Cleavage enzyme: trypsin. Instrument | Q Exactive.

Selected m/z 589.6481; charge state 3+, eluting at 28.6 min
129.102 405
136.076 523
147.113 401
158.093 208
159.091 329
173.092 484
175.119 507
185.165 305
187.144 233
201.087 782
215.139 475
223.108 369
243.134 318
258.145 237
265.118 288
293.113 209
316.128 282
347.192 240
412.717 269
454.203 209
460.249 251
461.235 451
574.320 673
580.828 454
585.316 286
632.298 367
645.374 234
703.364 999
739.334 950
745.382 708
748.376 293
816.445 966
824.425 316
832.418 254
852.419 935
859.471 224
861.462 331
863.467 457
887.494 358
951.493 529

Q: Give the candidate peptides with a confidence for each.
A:
1. LTTNHGDIVIELNAEK (very strong)

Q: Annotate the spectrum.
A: 703.36 -> y6, 816.45 -> y7, 739.33 -> b7, 852.42 -> b8, 201.09 -> internal-AE, 574.32 -> y5, 951.49 -> b9, 173.09 -> internal-AE-CO, 215.14 -> b2, 461.24 -> y4, 129.10 -> y1-H2O, 147.11 -> y1, 243.13 -> internal-IE, 824.43 -> a8, 347.19 -> y3, 258.15 -> y2-H2O, 187.14 -> a2, 454.20 -> internal-TTNH